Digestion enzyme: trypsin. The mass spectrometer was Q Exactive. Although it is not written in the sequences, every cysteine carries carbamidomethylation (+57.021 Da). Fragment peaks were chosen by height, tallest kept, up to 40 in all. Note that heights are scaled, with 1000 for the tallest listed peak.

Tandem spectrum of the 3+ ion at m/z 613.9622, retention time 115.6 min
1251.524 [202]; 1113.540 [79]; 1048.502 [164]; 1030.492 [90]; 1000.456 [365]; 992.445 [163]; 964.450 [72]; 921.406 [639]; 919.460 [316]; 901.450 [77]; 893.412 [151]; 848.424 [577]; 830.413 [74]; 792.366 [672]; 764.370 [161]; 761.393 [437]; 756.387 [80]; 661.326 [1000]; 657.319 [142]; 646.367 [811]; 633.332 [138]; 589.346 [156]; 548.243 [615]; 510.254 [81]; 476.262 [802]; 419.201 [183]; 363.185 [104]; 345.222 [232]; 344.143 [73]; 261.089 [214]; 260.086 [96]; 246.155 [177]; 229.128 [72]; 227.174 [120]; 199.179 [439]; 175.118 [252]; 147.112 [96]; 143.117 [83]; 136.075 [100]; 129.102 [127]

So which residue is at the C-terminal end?
Arginine (R).

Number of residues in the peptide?
Its length is 16 residues.

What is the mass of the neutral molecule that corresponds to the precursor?
1838.865 Da, i.e. (m/z − 1.00728) × 3.

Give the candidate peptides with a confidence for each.
RFDEIMEASDGIMVAR
Est. probability: 99%

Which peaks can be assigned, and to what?
175.118 [y(1)], 246.155 [y(2)], 345.222 [y(3)], 476.262 [y(4)], 589.346 [y(5)], 646.367 [y(6)], 761.393 [y(7)], 848.424 [y(8)], 919.460 [y(9)], 1048.502 [y(10)], 419.201 [b(3)], 548.243 [b(4)], 661.326 [b(5)], 792.366 [b(6)], 921.406 [b(7)], 992.445 [b(8)], 1251.524 [b(11)], 229.128 [y(2)-NH3], 830.413 [y(8)-H2O], 901.450 [y(9)-H2O], 1030.492 [y(10)-H2O], 633.332 [a(5)], 764.370 [a(6)], 893.412 [a(7)], 964.450 [a(8)], 260.086 [int SDG], 261.089 [int ME]

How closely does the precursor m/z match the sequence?
The calculated m/z equals 613.9624; accordingly, the error equals -0.4 ppm.

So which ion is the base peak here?
m/z 661.326 represents b(5), namely the first 5 residues (RFDEI), charge 1+.

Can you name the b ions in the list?
b3, b4, b5, b6, b7, b8 and b11.